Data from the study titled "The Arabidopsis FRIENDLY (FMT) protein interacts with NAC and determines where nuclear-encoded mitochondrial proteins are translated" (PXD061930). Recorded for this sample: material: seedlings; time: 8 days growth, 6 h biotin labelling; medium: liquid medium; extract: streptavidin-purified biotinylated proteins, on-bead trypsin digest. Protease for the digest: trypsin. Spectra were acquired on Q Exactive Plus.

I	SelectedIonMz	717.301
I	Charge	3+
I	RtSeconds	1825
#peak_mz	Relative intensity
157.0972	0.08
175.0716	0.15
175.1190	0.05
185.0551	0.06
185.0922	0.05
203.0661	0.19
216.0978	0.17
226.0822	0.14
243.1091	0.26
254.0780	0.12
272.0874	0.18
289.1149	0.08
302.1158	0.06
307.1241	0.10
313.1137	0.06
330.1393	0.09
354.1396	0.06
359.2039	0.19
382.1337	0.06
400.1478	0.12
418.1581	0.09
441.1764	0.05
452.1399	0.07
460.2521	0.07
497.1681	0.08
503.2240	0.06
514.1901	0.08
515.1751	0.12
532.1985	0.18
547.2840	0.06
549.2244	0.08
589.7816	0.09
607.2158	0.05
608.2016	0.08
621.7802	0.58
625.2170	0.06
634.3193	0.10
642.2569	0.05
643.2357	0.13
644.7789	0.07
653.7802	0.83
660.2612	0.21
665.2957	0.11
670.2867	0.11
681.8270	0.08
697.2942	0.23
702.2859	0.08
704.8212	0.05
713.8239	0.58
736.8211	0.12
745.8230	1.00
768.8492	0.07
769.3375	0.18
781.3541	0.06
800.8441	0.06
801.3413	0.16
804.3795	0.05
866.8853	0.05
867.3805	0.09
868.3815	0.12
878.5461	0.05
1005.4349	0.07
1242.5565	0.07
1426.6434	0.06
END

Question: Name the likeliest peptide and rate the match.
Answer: DSSQNQPSPGM[+15.9949]HSM[+15.9949]SSTPSR (prob. 99%)

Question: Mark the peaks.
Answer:
internal-PS-CO	157.0972
a2	175.0716
y1	175.1190
b2-H2O	185.0551
internal-PS	185.0922
b2	203.0661
internal-SQ	216.0978
internal-QN	243.1091
b3-H2O	272.0874
internal-PGM[+15.9949]	302.1158
internal-SQN	330.1393
y3	359.2039
b4-H2O	400.1478
b4	418.1581
y4	460.2521
y9^2	503.2240
b5-H2O	514.1901
b5-NH3	515.1751
b5	532.1985
y5	547.2840
y12-CH4SO^2	621.7802
y6	634.3193
b6-H2O	642.2569
b6-NH3	643.2357
y12-H2O^2	644.7789
y12^2	653.7802
b6	660.2612
y13-CH4SO^2	665.2957
y13^2	697.2942
y14-CH4SO^2	713.8239
y14-H2O^2	736.8211
y14^2	745.8230
y7	781.3541
y15-H2O^2	800.8441
y15-NH3^2	801.3413
y16^2	866.8853
y16^2 isotope	867.3805
y8	868.3815
y9	1005.4349
y12-CH4SO	1242.5565
y14-CH4SO	1426.6434

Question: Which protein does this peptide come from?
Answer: non-specific serine/threonine protein kinase (C24_LOCUS9561, A0A5S9X3M0), residues 537 to 556; number of other genes with the same peptide: 2.

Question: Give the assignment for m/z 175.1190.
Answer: mz=175.1190; ion=y1; description=the last residue (R), charge 1+